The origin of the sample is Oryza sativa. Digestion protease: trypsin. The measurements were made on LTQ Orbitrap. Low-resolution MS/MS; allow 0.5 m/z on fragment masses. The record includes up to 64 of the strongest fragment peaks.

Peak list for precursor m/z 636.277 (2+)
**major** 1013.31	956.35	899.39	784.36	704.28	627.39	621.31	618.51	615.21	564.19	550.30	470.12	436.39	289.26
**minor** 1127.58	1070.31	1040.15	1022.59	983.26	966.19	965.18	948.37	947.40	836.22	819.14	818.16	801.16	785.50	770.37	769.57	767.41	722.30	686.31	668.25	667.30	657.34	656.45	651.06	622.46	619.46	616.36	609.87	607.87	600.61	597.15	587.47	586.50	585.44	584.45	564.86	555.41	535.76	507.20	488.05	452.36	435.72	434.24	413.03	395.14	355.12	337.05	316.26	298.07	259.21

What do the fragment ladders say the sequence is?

From precursor m/z 636.277 and charge 2+, the neutral mass comes to 1270.539 Da.

Stepping through the y ions from the C-terminus, beginning from water plus a proton (19.018):
y? 289.26: +270.24 = a gap consistent with N + R
y? 436.39: +147.13 = F
y? 550.30: +113.91 = N
y? 621.31: +71.01 = A
y? 784.36: +163.05 = Y
y? 899.39: +115.03 = D
y? 956.35: +56.96 = G
y? 1013.31: +56.96 = G
y? 1070.31: +57.00 = G
y? 1127.58: +57.27 = G
MH+ exceeds the last y ion by 143.97, corresponding to a gap consistent with G + S

Beginning at a proton (1.007), read the b ions from the N-terminus:
b? 259.21: +258.20 = a gap consistent with E + E
b? 316.26: +57.05 = G
b? 488.05: +171.79 = a gap consistent with A + T, or D + G
b? 651.06: +163.01 = Y
b? 722.30: +71.24 = A
b? 836.22: +113.92 = N
b? 983.26: +147.04 = F
The last b ion falls 270.28 short of MH+ minus water, which corresponds to a gap consistent with N + R

These steps get as far as [143.97 Da]GGGGDYANF[270.24 Da], leaving the gaps open.

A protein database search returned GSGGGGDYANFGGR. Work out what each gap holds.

GS weighs 144.053, for the gap of 143.97.
GGR weighs 270.144, for the gap of 270.24.
Peptide mass: 1270.533 Da (calculated).

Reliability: 0.99
Annotation: 259.21 b4+; 289.26 y3+; 298.07 b5-H2O+; 316.26 b5+; 355.12 b6-H2O+; 436.39 y4+; 470.12 b7-H2O+; 488.05 b7+; 507.20 y10++; 535.76 y11++; 550.30 y5+; 555.41 y12-H2O++; 564.19 y12++; 607.87 y13++; 621.31 y6+; 622.46 y6+ M+1; 627.39 p-H2O++; 651.06 b8+; 704.28 b9-H2O+; 722.30 b9+; 767.41 y7-NH3+; 784.36 y7+; 785.50 y7+ M+1; 818.16 b10-H2O+; 836.22 b10+; 899.39 y8+; 956.35 y9+; 983.26 b11+; 1013.31 y10+; 1070.31 y11+; 1127.58 y12+